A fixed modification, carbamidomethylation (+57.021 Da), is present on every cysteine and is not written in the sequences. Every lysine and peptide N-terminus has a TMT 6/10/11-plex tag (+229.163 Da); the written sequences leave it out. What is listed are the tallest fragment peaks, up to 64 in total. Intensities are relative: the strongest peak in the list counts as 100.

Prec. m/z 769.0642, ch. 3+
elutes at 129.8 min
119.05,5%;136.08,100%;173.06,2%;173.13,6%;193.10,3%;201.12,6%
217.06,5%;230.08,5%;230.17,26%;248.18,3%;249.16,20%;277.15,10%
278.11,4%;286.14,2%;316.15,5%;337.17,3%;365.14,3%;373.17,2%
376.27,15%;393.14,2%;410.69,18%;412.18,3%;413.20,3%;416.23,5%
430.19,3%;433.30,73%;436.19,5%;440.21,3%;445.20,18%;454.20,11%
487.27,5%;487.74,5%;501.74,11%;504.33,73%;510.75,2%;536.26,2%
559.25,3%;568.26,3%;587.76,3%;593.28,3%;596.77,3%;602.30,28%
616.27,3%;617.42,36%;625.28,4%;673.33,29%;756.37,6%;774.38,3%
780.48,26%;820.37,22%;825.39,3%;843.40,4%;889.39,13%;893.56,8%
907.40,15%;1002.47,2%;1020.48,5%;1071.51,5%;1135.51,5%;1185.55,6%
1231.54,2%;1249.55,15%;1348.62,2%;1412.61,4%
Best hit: GEADAM[+15.9949]SLDGGYLYIAGK (confidence 0.99)
Precursor mass error: -0.2 ppm
Intensity explained: 82%
Bonds covered: 15 of 17
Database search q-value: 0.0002
Observed mass: 2304.171 Da
Ion assignments: 136.08 imm. Y, 173.06 DG internal, 173.13 SL-CO internal, 201.12 SL internal, 230.08 DGG internal, 230.17 tag ion, 249.16 YL-CO internal, 277.15 YL internal, 278.11 GGY internal, 286.14 LDG internal, 316.15 SLD internal, 373.17 SLDG internal, 376.27 y(1), 393.14 DGGY internal, 416.23 b(2), 433.30 y(2), 487.27 b(3), 504.33 y(3), 602.30 b(4), 617.42 y(4), 673.33 b(5), 756.37 b(6)-CH4SO, 780.48 y(5), 820.37 b(6), 843.40 b(7)-CH4SO, 889.39 b(7)-H2O, 893.56 y(6), 907.40 b(7), 1002.47 b(8)-H2O, 1020.48 b(8), 1071.51 b(9)-CH4SO, 1135.51 b(9), 1185.55 b(11)-CH4SO, 1231.54 b(11)-H2O, 1249.55 b(11), 1348.62 b(12)-CH4SO, 1412.61 b(12)

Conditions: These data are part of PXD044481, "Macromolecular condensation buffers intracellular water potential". The sample under study is from Mus musculus. Conditions of this sample: material: primary lung fibroblasts; tmt channels: control, hypoosmotic, hyperosmotic, low temperature, high temperature (duplicates) mixed in one run. Protease used: trypsin. Measured on Q Exactive (HCD).